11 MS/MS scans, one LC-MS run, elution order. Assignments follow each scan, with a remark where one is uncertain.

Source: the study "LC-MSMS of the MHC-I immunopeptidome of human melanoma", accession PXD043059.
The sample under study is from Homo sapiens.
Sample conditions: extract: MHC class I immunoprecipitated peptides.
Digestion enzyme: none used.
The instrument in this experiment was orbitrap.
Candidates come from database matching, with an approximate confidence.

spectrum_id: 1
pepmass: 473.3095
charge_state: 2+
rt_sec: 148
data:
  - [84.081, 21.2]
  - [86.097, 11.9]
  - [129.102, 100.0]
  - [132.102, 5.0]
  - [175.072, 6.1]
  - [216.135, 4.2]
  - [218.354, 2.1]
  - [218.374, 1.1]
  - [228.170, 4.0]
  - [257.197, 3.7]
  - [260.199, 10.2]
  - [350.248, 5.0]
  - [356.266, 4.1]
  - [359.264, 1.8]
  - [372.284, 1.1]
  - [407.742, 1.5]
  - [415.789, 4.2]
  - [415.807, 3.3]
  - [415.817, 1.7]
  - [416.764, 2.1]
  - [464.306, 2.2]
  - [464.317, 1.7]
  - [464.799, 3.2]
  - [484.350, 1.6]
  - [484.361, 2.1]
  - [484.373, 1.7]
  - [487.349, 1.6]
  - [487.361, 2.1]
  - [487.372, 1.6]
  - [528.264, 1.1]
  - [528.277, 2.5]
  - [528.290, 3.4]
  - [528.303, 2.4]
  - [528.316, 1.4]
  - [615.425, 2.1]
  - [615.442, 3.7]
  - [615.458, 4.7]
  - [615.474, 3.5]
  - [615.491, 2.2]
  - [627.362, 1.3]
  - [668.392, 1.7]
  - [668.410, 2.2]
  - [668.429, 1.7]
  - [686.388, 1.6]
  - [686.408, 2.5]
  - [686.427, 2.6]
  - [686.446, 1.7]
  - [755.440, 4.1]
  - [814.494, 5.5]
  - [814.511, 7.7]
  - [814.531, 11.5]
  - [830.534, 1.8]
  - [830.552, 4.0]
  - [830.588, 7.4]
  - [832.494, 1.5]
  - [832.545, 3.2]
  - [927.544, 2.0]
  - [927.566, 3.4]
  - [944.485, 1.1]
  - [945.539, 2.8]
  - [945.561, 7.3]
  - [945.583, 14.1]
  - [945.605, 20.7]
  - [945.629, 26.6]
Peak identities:
84.081 → imm(K-NH3)
86.097 → imm(L/I)
132.102 → y1
175.072 → a2
260.199 → y2
359.264 → y3
372.284 → y6++
415.789 → y7++
464.306 → p-H2O++
464.799 → p-NH3++
487.361 → y4
615.458 → y5
668.410 → b6-H2O
686.427 → b6
814.511 → b7
830.588 → y7
Likeliest peptide: DSKKKVKL
ID confidence: firm, 99%
Not ruled out: nothing close
Share of listed intensity explained: 25% | Backbone bonds with an ion: 7 of 7 | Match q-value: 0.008 | Neutral mass: 944.604 Da

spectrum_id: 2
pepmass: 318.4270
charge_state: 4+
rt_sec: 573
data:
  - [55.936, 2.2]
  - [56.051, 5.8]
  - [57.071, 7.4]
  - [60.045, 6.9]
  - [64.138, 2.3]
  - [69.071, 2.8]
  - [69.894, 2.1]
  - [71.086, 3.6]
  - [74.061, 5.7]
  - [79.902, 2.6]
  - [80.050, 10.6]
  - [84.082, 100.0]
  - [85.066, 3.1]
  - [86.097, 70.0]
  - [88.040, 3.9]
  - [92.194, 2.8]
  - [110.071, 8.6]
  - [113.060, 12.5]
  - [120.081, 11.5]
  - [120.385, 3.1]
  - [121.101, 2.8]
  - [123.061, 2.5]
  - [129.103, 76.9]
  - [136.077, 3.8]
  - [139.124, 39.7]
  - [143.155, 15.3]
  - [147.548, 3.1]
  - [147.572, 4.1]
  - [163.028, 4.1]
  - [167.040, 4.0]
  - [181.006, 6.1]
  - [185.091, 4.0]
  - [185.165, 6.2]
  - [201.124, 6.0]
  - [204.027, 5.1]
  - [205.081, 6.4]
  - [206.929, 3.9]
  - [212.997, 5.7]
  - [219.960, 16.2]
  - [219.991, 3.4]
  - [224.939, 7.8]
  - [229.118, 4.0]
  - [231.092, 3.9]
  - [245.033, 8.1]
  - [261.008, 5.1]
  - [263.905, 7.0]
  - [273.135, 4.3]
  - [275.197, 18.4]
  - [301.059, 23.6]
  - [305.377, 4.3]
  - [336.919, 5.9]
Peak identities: none
Likeliest peptide: unidentified
Neutral mass: 1269.679 Da

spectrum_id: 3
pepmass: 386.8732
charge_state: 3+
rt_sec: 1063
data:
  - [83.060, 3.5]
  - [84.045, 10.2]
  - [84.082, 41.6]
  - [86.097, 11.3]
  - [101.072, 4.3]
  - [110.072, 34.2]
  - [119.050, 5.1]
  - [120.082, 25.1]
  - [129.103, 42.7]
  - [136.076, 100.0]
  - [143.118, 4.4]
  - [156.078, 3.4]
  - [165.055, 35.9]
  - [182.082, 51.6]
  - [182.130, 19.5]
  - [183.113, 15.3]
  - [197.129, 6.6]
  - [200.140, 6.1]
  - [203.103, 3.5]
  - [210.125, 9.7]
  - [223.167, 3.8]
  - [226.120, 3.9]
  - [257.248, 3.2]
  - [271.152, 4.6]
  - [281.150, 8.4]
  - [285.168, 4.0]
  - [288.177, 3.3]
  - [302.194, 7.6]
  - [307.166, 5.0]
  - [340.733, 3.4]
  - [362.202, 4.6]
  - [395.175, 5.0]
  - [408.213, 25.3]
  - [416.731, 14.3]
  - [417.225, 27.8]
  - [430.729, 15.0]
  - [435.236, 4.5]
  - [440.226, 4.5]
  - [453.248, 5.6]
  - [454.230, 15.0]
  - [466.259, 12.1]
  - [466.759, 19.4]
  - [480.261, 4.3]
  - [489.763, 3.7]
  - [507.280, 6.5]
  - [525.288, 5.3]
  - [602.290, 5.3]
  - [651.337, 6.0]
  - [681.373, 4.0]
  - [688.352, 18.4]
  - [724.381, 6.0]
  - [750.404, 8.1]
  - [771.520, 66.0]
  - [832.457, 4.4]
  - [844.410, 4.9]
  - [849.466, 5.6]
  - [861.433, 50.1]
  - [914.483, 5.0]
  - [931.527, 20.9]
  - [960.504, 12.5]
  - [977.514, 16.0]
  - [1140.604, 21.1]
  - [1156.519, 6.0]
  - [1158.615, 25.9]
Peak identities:
84.045 → imm(Q-NH3)
84.082 → imm(K-NH3)
101.072 → a1
110.072 → imm(H)
136.076 → imm(Y)
182.082 → y1
200.140 → a2
210.125 → b2-H2O
281.150 → y2
362.202 → b6-H2O++
408.213 → internal NRH
430.729 → b7-H2O++
453.248 → b4-H2O
454.230 → b4-NH3
480.261 → b8-H2O++
507.280 → internal NRHV
688.352 → y5
724.381 → b6-NH3
861.433 → b7-NH3
960.504 → b8-NH3
977.514 → b8
Likeliest peptide: QVKDNRHVY
ID confidence: fair, 75%
Not ruled out: none of these [speculative, 25%]
Neutral mass: 1157.598 Da

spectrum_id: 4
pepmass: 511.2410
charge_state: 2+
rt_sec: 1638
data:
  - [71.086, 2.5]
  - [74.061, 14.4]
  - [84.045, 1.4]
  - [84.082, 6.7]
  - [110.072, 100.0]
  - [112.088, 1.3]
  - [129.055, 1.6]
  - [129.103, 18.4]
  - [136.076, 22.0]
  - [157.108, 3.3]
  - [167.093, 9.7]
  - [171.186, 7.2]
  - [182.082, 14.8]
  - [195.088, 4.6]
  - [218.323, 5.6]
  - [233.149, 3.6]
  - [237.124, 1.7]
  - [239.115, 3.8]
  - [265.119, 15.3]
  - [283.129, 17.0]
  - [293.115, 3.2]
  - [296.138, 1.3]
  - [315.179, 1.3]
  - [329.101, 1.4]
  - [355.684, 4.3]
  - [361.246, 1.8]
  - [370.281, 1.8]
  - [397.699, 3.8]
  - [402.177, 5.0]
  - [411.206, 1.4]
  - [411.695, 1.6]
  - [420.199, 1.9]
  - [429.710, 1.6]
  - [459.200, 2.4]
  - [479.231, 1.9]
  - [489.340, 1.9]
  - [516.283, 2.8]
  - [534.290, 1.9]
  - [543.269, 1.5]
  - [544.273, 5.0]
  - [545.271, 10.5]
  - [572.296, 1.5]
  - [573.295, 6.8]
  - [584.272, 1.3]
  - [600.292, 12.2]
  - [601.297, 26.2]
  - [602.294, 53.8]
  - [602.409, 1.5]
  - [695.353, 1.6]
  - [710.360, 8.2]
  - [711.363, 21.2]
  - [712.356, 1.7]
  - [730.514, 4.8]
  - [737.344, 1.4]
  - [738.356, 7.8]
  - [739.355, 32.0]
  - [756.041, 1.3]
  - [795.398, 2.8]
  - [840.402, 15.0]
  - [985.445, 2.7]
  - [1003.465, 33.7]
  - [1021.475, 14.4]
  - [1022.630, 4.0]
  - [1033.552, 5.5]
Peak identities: none
Likeliest peptide: not identified
Neutral mass: 1020.467 Da

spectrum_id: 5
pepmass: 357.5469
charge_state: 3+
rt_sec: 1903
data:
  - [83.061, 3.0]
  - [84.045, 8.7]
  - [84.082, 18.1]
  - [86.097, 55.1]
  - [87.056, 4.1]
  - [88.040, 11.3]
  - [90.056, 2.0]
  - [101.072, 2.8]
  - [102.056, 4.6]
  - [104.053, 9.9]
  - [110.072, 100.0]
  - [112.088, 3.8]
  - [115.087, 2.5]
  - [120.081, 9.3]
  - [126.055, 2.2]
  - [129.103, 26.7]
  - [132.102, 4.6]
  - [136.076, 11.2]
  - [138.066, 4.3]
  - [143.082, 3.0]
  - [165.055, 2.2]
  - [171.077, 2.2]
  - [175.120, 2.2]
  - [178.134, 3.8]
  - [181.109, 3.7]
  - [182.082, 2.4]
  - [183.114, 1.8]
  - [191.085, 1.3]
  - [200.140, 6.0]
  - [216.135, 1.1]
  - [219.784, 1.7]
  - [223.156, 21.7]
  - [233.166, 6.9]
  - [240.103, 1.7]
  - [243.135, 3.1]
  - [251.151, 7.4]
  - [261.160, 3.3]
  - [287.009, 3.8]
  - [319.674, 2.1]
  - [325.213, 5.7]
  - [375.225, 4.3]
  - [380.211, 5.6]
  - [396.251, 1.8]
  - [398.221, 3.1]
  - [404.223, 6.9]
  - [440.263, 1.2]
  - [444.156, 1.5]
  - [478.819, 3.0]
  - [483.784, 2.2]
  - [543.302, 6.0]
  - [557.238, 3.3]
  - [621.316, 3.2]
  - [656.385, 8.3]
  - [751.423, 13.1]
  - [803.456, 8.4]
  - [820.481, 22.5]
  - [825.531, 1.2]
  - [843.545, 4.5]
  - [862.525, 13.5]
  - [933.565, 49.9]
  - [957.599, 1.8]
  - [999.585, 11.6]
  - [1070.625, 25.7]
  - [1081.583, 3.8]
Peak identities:
86.097 → imm(L/I)
90.056 → y1
110.072 → imm(H)
112.088 → imm(R-NH3)
120.081 → imm(F)
143.082 → y2-H2O
223.156 → a2
233.166 → internal IF-CO
251.151 → b2
261.160 → internal IF
380.211 → b3-H2O
398.221 → b3
404.223 → y4
543.302 → y5-NH3
656.385 → y6-NH3
803.456 → y7-NH3
820.481 → y7
933.565 → y8
1070.625 → p
Likeliest peptide: HIFLRSRAA
ID confidence: good, 95%
Not ruled out: nothing close
Share of listed intensity explained: 60% | Backbone bonds with an ion: 5 of 8 | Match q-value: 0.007 | Neutral mass: 1069.619 Da

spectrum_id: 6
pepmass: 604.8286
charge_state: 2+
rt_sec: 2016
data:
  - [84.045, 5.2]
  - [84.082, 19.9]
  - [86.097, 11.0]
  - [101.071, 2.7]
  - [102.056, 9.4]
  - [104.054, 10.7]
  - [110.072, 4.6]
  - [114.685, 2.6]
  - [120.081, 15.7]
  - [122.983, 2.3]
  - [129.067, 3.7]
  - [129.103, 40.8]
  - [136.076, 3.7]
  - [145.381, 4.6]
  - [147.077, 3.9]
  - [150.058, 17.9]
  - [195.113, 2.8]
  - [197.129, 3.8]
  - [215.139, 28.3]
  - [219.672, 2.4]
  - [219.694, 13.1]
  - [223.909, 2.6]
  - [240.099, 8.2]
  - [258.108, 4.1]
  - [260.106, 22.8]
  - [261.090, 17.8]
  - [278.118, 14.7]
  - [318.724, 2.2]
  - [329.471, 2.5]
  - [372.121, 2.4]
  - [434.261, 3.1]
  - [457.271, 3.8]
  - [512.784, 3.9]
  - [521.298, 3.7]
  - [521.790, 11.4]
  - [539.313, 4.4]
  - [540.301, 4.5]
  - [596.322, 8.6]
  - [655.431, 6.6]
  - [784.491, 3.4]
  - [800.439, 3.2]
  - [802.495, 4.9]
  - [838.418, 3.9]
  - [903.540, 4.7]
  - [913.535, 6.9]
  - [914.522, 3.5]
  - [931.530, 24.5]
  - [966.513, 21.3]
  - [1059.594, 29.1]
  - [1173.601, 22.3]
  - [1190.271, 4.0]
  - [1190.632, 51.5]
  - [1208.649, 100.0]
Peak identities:
84.045 → imm(E-H2O)
84.082 → imm(K-NH3)
86.097 → imm(L/I)
101.071 → imm(Q)
102.056 → a1
104.054 → imm(M)
120.081 → imm(F)
150.058 → y1
215.139 → a2
240.099 → internal EQ-H2O
258.108 → internal EQ
260.106 → y2-H2O
261.090 → y2-NH3
278.118 → y2
457.271 → b7-H2O++
521.298 → b8-H2O++
521.790 → b8-NH3++
540.301 → y8++
596.322 → p-NH3++
655.431 → b5
784.491 → b6-H2O
802.495 → b6
838.418 → y6
903.540 → a7
913.535 → b7-H2O
914.522 → b7-NH3
931.530 → b7
966.513 → y7
1059.594 → b8
1208.649 → p
Likeliest peptide: ELKRKFEQM
ID confidence: firm, 99%
Not ruled out: nothing close
Share of listed intensity explained: 69% | Backbone bonds with an ion: 7 of 8 | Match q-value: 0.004 | Neutral mass: 1207.643 Da

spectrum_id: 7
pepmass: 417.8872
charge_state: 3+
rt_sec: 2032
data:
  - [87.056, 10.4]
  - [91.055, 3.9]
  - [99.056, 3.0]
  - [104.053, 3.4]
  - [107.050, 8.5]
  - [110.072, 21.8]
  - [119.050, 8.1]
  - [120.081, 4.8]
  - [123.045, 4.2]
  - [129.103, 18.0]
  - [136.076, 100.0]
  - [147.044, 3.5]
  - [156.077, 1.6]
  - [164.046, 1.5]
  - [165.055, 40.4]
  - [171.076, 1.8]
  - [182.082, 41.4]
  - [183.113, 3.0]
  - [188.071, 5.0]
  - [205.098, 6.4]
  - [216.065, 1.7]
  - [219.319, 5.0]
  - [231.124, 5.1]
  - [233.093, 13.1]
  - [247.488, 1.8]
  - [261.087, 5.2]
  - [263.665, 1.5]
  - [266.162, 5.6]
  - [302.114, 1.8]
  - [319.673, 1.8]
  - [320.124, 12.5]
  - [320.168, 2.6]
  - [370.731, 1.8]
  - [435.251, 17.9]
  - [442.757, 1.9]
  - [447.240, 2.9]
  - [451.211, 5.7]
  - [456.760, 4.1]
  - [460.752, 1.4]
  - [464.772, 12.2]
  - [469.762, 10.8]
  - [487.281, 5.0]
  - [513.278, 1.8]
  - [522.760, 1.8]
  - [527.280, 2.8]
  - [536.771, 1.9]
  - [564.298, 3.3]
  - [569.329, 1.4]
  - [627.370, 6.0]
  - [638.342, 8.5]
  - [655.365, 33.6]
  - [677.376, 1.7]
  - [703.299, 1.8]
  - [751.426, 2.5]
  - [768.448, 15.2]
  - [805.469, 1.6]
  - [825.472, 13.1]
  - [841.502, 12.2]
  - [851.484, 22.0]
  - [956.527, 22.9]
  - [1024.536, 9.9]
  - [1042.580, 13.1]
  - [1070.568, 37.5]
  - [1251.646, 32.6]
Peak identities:
87.056 → imm(N)
120.081 → b2-NH3++
136.076 → imm(Y)
182.082 → y1
263.665 → b4++
319.673 → b5-NH3++
435.251 → b7++
469.762 → b8-H2O++
513.278 → internal RNEI
527.280 → b9-NH3++
627.370 → a5
638.342 → b5-NH3
655.365 → b5
751.426 → b6-NH3
768.448 → b6
851.484 → b7-H2O
956.527 → b8
1042.580 → a9
1070.568 → b9
1251.646 → p
Likeliest peptide: RVRNEITSNY
ID confidence: good, 95%
Not ruled out: nothing close
Share of listed intensity explained: 59% | Backbone bonds with an ion: 6 of 9 | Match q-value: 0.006 | Neutral mass: 1250.640 Da

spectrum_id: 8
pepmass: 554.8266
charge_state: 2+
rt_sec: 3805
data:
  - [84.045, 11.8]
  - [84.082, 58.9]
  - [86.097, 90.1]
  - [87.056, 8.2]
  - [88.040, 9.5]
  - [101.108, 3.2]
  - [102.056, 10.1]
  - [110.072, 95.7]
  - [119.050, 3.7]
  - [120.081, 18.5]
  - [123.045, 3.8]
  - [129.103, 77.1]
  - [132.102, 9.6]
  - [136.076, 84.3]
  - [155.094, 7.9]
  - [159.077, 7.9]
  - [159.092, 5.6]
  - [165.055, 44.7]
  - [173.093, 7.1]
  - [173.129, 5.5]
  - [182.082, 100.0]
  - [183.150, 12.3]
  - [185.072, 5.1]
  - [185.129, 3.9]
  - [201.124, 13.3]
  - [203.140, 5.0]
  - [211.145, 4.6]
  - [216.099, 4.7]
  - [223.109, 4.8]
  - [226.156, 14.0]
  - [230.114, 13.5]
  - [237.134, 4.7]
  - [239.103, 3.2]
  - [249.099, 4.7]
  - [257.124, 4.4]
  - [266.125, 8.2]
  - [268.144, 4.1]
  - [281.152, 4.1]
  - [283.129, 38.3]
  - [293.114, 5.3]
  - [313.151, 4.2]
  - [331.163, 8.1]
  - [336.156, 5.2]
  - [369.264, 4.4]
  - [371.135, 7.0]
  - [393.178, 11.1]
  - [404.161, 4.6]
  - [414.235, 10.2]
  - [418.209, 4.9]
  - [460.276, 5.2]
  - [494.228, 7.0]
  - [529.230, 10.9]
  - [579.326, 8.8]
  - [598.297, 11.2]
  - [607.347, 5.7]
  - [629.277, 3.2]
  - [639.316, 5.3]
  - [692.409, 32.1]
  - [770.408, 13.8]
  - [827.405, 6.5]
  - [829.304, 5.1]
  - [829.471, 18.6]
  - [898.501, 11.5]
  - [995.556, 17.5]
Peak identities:
84.045 → imm(E-H2O)
84.082 → imm(K-NH3)
86.097 → imm(L/I)
101.108 → imm(K)
102.056 → imm(E)
120.081 → imm(F)
132.102 → y1
136.076 → imm(Y)
183.150 → a2
185.129 → y2-H2O
203.140 → y2
211.145 → b2
460.276 → y4
607.347 → y5
770.408 → y6
898.501 → y7
995.556 → y8
Likeliest peptide: LPKYFKEAL
ID confidence: good, 95%
Not ruled out: nothing close
Share of listed intensity explained: 35% | Backbone bonds with an ion: 7 of 8 | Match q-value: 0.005 | Neutral mass: 1107.639 Da
Looks chimeric with: HQITVLHVY, charge 2, m/z 555.31; its peaks: y1 182.082, b2 266.125, y2 281.152, y3 418.209, b5 579.326, b6 692.409, b7 829.471

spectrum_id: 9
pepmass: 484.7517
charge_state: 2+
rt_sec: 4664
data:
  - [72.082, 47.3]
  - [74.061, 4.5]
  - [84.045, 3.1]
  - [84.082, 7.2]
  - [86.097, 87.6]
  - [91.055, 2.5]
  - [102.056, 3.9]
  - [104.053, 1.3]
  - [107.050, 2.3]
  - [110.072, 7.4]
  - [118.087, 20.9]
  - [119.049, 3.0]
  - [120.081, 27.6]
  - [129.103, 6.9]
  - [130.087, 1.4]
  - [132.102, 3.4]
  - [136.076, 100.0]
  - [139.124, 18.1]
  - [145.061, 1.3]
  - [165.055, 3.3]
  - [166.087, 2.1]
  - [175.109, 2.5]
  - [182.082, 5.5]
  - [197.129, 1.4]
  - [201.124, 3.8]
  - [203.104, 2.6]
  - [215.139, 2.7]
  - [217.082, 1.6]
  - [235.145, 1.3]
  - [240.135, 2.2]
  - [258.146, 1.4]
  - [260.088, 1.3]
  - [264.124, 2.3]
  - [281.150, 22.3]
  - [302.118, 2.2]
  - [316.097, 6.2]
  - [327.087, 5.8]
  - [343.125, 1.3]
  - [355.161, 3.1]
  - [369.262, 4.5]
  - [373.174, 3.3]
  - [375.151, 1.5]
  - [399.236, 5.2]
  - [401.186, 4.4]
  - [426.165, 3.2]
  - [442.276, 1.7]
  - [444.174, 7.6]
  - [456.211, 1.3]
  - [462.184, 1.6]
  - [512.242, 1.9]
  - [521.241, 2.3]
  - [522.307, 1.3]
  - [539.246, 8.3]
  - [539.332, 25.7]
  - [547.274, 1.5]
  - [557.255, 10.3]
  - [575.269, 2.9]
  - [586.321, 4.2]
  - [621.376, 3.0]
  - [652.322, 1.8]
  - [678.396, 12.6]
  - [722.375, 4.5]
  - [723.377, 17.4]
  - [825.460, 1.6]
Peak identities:
72.082 → imm(V)
74.061 → a1
86.097 → imm(L/I)
118.087 → y1
136.076 → imm(Y)
145.061 → internal GS
175.109 → a2
201.124 → internal SI
203.104 → b2
217.082 → internal TD
240.135 → internal GSI-H2O
258.146 → internal GSI
260.088 → internal DGS
281.150 → y2
373.174 → internal DGSI
375.151 → b4
444.174 → b5-H2O
462.184 → b5
547.274 → a6
557.255 → b6-H2O
575.269 → b6
Likeliest peptide: TTDGSIIYV
ID confidence: good, 95%
Not ruled out: nothing close
Share of listed intensity explained: 59% | Backbone bonds with an ion: 6 of 8 | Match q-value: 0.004 | Neutral mass: 967.489 Da

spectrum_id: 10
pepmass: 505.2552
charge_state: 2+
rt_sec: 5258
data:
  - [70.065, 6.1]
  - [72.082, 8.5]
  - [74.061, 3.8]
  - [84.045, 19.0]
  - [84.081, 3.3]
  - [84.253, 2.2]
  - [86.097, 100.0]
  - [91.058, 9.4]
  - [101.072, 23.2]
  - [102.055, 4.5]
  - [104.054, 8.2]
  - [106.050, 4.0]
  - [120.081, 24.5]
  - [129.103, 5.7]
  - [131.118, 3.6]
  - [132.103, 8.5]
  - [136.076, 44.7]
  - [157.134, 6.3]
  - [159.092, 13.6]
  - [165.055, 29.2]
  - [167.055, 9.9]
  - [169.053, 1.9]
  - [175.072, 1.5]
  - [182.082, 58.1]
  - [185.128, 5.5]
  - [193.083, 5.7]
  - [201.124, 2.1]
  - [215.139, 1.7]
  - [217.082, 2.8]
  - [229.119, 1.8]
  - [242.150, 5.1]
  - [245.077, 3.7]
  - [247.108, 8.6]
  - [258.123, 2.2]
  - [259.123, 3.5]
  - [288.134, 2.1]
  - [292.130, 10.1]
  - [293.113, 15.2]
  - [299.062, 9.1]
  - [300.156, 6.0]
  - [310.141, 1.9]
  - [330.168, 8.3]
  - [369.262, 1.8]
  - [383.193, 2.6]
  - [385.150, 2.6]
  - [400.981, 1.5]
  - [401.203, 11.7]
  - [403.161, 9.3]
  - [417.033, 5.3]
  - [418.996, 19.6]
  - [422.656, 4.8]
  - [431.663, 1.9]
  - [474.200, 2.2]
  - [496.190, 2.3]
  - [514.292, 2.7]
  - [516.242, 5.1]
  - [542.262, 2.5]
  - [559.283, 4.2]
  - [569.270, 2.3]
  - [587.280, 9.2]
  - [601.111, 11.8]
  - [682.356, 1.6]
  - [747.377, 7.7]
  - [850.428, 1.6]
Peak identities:
74.061 → imm(T)
84.045 → imm(Q-NH3)
86.097 → imm(L/I)
101.072 → imm(Q)
136.076 → imm(Y)
157.134 → internal LA-CO
159.092 → imm(W)
182.082 → y1
185.128 → internal LA
201.124 → internal DL-CO
217.082 → internal TD
229.119 → internal DL
242.150 → internal LQ
288.134 → b2
292.130 → y2-H2O
293.113 → y2-NH3
300.156 → internal DLA
310.141 → y2
330.168 → internal TDL
385.150 → b3-H2O
401.203 → internal TDLA
403.161 → b3
516.242 → b4
559.283 → a5
569.270 → b5-H2O
587.280 → b5
682.356 → b6-H2O
Likeliest peptide: WTDLALQY
ID confidence: good, 95%
Not ruled out: nothing close
Share of listed intensity explained: 62% | Backbone bonds with an ion: 6 of 7 | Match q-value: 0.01 | Neutral mass: 1008.496 Da

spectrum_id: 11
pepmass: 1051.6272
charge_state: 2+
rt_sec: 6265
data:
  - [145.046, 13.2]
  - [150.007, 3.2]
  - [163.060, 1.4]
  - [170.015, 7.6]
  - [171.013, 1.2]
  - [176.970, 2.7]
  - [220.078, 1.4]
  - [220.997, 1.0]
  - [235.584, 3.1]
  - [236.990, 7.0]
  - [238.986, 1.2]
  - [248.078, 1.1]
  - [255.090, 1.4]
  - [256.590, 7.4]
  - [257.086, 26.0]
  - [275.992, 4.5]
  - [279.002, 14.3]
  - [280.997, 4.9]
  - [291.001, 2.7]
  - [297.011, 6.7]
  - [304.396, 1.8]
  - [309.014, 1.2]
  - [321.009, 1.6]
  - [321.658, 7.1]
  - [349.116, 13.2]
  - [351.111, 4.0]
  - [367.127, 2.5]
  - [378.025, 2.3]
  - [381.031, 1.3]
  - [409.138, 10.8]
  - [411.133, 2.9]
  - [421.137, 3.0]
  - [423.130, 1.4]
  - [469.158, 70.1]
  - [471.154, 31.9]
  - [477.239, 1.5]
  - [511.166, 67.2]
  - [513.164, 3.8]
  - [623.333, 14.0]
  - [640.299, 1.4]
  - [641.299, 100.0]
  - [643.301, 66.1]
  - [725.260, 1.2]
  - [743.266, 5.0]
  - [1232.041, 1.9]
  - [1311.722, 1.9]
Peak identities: none
Likeliest peptide: no peptide assigned
Neutral mass: 2101.240 Da